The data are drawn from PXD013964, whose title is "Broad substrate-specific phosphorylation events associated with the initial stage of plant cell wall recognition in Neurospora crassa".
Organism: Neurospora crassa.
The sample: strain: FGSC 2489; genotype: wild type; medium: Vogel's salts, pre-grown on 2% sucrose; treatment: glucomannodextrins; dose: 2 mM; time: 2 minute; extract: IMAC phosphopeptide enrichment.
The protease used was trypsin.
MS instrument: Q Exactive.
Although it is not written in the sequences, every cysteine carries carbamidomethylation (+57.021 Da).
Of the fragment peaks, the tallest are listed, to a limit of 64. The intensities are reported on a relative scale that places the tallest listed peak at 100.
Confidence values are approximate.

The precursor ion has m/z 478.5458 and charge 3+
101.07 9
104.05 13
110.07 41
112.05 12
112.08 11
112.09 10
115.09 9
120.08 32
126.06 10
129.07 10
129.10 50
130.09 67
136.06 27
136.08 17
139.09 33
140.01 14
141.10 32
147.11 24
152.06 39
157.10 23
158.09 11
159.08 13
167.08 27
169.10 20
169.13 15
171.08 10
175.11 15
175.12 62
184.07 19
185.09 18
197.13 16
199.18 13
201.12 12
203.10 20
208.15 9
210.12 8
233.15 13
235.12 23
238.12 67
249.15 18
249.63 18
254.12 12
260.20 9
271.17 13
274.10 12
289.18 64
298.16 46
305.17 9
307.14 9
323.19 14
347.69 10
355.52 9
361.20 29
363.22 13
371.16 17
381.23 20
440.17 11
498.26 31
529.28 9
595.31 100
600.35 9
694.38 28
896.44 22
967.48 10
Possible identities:
1. TTS[+79.9663]PASDVPHWR	0.75
2. TT[+79.9663]SPASDVPHWR	0.15
3. T[+79.9663]TSPASDVPHWR	0.10
The fragments leave the site open.
Source protein: C2H2-type domain-containing protein (NCU04423, Q7RZ51)
Protein positions: 2-13
Protein's organism: Neurospora crassa
Precursor neutral mass: 1432.616 Da
Interpreted peaks, taking the likeliest candidate: y1 (175.12); y2 (361.20); y3 (498.26); y3(2+) (249.63); y4 (595.31); y4(2+) (298.16); y5 (694.38); y5(2+) (347.69); y7 (896.44); y8 (967.48); y9(3+) (355.52); b2 (203.10); y1-NH3 (158.09); b2-H2O (185.09); a2 (175.11); ASD internal (274.10); PASD internal (371.16); imm(H) (110.07); imm(R-NH3) (112.09)